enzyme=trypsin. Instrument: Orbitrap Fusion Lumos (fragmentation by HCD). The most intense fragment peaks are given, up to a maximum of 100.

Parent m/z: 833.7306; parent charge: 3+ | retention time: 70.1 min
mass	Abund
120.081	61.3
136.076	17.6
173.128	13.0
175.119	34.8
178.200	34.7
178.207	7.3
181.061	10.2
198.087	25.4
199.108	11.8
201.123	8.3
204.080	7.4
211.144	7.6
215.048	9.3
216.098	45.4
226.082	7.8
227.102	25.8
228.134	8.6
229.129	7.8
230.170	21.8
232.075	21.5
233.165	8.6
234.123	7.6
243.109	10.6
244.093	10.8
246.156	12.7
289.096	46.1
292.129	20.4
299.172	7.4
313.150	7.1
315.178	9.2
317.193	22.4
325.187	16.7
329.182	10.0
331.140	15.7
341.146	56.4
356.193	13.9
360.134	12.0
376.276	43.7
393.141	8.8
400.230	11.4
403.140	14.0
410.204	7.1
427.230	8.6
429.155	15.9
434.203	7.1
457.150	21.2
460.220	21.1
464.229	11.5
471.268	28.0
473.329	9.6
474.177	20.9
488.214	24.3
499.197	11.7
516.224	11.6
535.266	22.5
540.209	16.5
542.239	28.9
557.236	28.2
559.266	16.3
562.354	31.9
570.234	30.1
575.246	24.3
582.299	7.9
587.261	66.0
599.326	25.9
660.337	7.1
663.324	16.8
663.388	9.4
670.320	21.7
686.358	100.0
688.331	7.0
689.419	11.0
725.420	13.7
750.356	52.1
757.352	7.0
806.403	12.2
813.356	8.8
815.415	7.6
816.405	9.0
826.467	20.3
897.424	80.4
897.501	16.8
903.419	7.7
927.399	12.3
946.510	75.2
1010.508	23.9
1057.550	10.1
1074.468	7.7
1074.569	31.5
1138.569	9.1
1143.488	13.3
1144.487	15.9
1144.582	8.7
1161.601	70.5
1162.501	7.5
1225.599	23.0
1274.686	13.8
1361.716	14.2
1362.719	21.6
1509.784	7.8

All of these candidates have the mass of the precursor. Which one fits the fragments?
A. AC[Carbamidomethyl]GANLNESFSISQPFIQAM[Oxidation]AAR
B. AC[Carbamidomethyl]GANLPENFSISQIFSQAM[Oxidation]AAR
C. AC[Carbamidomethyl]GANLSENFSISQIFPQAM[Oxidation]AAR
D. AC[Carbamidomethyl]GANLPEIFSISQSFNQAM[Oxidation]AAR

Selected: B, AC[Carbamidomethyl]GANLPENFSISQIFSQAM[Oxidation]AAR. The number of matched b and y ions is 11 for A, 19 for B, 11 for C and 13 for D.

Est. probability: 0.99
Explained peaks:
- 120.081: imm. F
- 175.119: y1
- 204.080: a2
- 229.129: y2-NH3
- 232.075: b2
- 243.109: int GAN
- 246.156: y2
- 289.096: b3
- 299.172: int ANL
- 317.193: y3
- 325.187: int NLP
- 329.182: int ISQ
- 341.146: int PEN
- 356.193: int GANL
- 360.134: b4
- 400.230: y4-CH4SO
- 403.140: int C[Carbamidomethyl]GAN
- 434.203: int FSQA
- 457.150: b5-NH3
- 464.229: y4
- 471.268: y5-CH4SO
- 474.177: b5
- 488.214: int PENF
- 535.266: y5
- 559.266: a6
- 570.234: b6-NH3
- 575.246: int PENFS
- 587.261: b6
- 599.326: y6-CH4SO
- 663.324: y6
- 686.358: y7-CH4SO
- 688.331: int PENFSI
- 750.356: y7
- 813.356: b8
- 897.424: y8
- 927.399: b9
- 946.510: y9-CH4SO
- 1010.508: y9
- 1074.468: b10
- 1074.569: y10-CH4SO
- 1138.569: y10
- 1143.488: b11-H2O
- 1144.487: b11-H2O isotope
- 1161.601: y11-CH4SO
- 1225.599: y11
- 1274.686: y12-CH4SO
- 1361.716: y13-CH4SO
- 1362.719: y13-CH4SO isotope